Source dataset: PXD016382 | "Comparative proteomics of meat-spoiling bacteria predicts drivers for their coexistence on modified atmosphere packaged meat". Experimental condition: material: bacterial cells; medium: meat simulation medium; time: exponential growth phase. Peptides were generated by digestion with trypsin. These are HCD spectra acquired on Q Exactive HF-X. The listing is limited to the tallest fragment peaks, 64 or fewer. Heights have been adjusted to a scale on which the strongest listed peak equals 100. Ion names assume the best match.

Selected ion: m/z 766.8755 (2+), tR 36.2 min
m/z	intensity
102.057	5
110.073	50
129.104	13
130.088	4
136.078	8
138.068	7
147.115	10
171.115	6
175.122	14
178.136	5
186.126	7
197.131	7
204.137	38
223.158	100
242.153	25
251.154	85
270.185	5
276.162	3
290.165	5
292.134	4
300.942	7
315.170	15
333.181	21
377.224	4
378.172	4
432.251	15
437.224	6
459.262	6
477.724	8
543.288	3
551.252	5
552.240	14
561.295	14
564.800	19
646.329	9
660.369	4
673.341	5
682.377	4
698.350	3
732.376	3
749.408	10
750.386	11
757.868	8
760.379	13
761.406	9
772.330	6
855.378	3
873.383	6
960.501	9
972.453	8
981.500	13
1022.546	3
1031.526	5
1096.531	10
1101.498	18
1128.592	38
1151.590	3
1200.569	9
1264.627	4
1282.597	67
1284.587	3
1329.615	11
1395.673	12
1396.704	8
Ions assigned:
* 147.115 = y_1
* 204.137 = y_2
* 333.181 = y_3
* 432.251 = y_4
* 561.295 = y_5
* 660.369 = y_6
* 981.500 = y_9
* 1096.531 = y_10
* 1282.597 = y_12
* 1395.673 = y_13
* 698.350 = y_13++
* 251.154 = b_2
* 437.224 = b_4
* 772.330 = b_7
* 873.383 = b_8
* 972.453 = b_9
* 1101.498 = b_10
* 551.252 = b_10++
* 1200.569 = b_11
* 1329.615 = b_12
* 129.104 = y_1-H2O
* 130.088 = y_1-NH3
* 186.126 = y_2-H2O
* 315.170 = y_3-H2O
* 543.288 = y_5-H2O
* 290.165 = b_3-H2O
* 855.378 = b_8-H2O
* 477.724 = b_9-H2O++
* 223.158 = a_2
* 757.868 = parent-H2O++
* 171.115 = int IG
* 102.057 = immonium E
* 110.073 = immonium H
* 136.078 = immonium Y
Assignment: HIGEDGYTVEVEGK
Estimated confidence: 0.99
Alternative assignments: none found
PTMs: none
Molecular formula: C66H101N17O25
Calculated monoisotopic mass: 1531.7155 Da
Precursor error: +13.7 ppm
Intensity explained: 69%
Bonds covered: 11 of 13
Protein: Chaperone protein DnaK (dnaK, A0AAW8R8X6)
Taxon: Carnobacterium divergens
Precursor neutral mass: 1531.736 Da
Order not fixed by the main ion series: G3-E4, G6-Y7